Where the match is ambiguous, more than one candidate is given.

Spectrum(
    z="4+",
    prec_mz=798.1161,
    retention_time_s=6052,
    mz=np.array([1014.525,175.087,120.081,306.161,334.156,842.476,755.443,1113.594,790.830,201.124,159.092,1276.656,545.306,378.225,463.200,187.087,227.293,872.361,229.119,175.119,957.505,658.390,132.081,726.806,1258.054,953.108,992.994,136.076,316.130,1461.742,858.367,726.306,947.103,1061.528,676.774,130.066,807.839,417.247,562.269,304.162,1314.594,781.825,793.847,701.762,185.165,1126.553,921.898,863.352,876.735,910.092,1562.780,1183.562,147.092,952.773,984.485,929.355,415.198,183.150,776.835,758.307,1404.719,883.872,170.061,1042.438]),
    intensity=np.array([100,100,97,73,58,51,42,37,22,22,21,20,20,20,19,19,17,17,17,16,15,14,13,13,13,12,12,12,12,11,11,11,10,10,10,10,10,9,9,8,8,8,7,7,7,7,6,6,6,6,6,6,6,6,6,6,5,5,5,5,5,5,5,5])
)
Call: FWEVIC[Methylthio]DEHGIDHTGQYVGDSPLQLER
ID confidence: secure, 99%
Modifications: methylthio (MMTS) blocking on C6
Molecular formula: C140H205N37O45S2
Monoisotopic mass: 3188.4332 Da
Error: +0.7 ppm
Share of listed intensity explained: 69%
Annotated peaks: F immonium at 120.081, Y immonium at 136.076, W immonium at 159.092, y1+ at 175.119, int(EV-CO) at 201.124, int(EV) at 229.119, y2+ at 304.162, a2+ at 306.161, int(WE) at 316.130, b2+ at 334.156, y6++ at 378.225, int(WEV) at 415.198, y3+ at 417.247, b3+ at 463.200, y4+ at 545.306, b4+ at 562.269, y5+ at 658.390, y6+ at 755.443, y7+ at 842.476, y23+++ at 876.735, y25+++ at 952.773, y25+++ iso1 at 953.108, y8+ at 957.505, y18-NH3++ at 984.485, y18++ at 992.994, y9+ at 1014.525, y19++ at 1061.528, y10+ at 1113.594, y21++ at 1183.562, y22++ at 1258.054, y11+ at 1276.656, y23++ at 1314.594, y12+ at 1404.719, y13+ at 1461.742, y14+ at 1562.780

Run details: The material is from Arabidopsis thaliana. The sample: strain: Col-0; material: seedlings, 7-day-old; extract: streptavidin pull-down of biotinylated proteins, on-bead trypsin digest. The digestion used trypsin. Recorded with HCD fragmentation (instrument: Orbitrap Exploris 480).